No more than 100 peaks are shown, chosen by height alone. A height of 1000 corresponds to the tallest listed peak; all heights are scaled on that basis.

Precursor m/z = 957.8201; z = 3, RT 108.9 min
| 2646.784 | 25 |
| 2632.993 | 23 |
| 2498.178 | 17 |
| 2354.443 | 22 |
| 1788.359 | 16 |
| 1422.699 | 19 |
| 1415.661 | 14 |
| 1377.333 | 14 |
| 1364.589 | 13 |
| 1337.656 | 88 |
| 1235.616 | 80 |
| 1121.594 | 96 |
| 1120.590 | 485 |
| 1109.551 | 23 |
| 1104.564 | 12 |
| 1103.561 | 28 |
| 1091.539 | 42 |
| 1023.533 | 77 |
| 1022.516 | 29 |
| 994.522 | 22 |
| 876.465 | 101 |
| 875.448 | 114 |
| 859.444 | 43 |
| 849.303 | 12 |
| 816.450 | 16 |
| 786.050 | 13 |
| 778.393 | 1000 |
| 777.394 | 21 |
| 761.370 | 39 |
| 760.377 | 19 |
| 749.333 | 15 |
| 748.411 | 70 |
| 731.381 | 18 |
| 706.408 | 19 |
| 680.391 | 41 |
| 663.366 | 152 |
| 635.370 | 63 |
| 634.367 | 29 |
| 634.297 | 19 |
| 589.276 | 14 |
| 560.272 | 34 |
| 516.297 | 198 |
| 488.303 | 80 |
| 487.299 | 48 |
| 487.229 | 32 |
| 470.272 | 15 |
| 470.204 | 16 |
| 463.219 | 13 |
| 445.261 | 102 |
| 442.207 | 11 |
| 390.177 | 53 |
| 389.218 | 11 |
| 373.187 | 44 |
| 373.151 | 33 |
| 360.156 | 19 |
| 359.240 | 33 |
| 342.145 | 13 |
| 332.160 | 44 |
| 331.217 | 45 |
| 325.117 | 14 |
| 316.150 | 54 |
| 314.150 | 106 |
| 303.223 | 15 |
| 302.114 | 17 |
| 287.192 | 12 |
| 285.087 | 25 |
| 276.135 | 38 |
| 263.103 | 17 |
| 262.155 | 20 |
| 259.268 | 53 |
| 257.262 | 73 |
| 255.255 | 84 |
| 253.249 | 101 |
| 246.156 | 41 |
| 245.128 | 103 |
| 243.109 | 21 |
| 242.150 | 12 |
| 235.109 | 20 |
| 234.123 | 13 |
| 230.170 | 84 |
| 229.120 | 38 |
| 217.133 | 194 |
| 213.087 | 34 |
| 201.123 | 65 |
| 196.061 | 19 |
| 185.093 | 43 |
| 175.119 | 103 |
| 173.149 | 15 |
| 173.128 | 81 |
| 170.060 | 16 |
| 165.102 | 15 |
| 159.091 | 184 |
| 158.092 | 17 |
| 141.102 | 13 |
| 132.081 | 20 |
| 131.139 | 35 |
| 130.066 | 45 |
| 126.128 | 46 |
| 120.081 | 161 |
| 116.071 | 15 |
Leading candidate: [+229.1629]-TNAFDPFSLDLWDPFQNFQLAR, 0.99
Chemical formula: C132[13C]4H192N31[15N]O37; Calculated monoisotopic mass: 2870.4231 Da; Error: +5.4 ppm; Intensity explained: 84%; Cleavages seen: 19 of 21; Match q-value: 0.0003; Precursor neutral mass: 2870.438 Da; Order not shown by the fragments: L9-D10, L11-W12
Annotation:
778.393 → b5
1120.590 → y9
516.297 → b3
217.133 → int(PF-28)
159.091 → imm. W
120.081 → imm. F
663.366 → b4
875.448 → b6
314.150 → int(PFS-18)
175.119 → y1
245.128 → int(PF)
445.261 → b2
876.465 → y7
1121.594 → y9 13C
1337.656 → b10
230.170 → whole tag
173.128 → int(SL-28)
488.303 → a3
1235.616 → y10
1023.533 → y8
748.411 → y6
201.123 → int(SL)
635.370 → a4
316.150 → int(SLD)
390.177 → int(FQN)
487.299 → y4
126.128 → reporter
331.217 → b1
332.160 → int(PFS)
373.187 → int(PFQ)
859.444 → y7-17
185.093 → int(DP-28)
1091.539 → b8-18
246.156 → y2
761.370 → b5-17
276.135 → int(FQ)
229.120 → int(LD)
131.139 → reporter
560.272 → int(PFSLD)
213.087 → int(DP)
359.240 → y3
487.229 → int(PFQN)
1022.516 → b7
634.367 → y5
1103.561 → y9-17
1109.551 → b8
994.522 → a7
243.109 → int(QN)
235.109 → int(FS)
760.377 → b5-18
360.156 → int(FDP)
634.297 → int(PFQNF)
731.381 → y6-17
302.114 → int(WD)
158.092 → y1-17
263.103 → int(FD)
303.223 → a1
470.272 → y4-17
786.050 → y19^3
463.219 → int(FSLD)
1104.564 → y9-17 13C
242.150 → int(QL)
389.218 → int(FQL)

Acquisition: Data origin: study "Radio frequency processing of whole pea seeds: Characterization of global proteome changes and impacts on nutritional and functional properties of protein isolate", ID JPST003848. Source organism: Lathyrus oleraceus subsp. oleraceus. Sample details: material: seed protein isolate. Proteins were digested with trypsin. Instrument: Q Exactive.